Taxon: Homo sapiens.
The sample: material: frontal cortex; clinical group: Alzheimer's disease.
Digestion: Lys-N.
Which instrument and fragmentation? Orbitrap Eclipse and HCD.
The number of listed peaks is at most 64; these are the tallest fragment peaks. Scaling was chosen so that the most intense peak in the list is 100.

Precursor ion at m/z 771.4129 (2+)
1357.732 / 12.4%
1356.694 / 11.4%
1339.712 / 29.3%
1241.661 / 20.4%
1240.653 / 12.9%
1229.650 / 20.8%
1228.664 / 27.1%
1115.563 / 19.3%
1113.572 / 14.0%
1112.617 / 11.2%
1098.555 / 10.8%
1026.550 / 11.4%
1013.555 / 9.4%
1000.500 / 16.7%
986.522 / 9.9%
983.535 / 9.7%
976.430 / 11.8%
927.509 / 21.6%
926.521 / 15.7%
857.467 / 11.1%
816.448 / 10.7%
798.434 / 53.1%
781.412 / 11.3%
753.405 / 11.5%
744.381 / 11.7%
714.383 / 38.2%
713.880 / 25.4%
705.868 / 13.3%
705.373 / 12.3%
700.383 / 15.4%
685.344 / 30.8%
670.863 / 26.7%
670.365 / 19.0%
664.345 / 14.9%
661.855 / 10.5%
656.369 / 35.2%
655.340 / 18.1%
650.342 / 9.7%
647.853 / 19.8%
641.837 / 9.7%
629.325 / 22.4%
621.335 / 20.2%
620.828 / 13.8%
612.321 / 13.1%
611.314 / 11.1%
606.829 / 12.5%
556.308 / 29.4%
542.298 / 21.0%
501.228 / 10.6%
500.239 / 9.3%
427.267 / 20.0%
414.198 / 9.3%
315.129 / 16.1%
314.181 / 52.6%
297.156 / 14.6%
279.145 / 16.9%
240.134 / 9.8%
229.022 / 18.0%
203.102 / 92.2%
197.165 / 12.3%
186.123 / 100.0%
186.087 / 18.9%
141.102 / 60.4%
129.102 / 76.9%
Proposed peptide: (cam)-KQIEELKGQEVSP
Posterior probability: 65%
Alternative assignments: K(cam)QIEELKGQEVSP (prob. 20%)
Marked peaks (top candidate): 203.102 (y2), 744.381 (y7), 857.467 (y8), 986.522 (y9), 1115.563 (y10), 1228.664 (y11), 1356.694 (y12), 186.123 (b1), 314.181 (b2), 427.267 (b3), 556.308 (b4), 685.344 (b5), 798.434 (b6), 926.521 (b7), 983.535 (b8), 1240.653 (b10), 620.828 (b10(2+)), 1339.712 (b11), 670.365 (b11(2+)), 713.880 (b12(2+)), 297.156 (b2-17), 781.412 (b6-17), 612.321 (b10-17(2+)), 661.855 (b11-17(2+)), 705.373 (b12-17(2+)), 186.087 (internal-GQ), 315.129 (internal-GQE), 414.198 (internal-GQEV), 621.335 (b10(2+) iso1), 670.863 (b11(2+) iso1), 714.383 (b12(2+) iso1)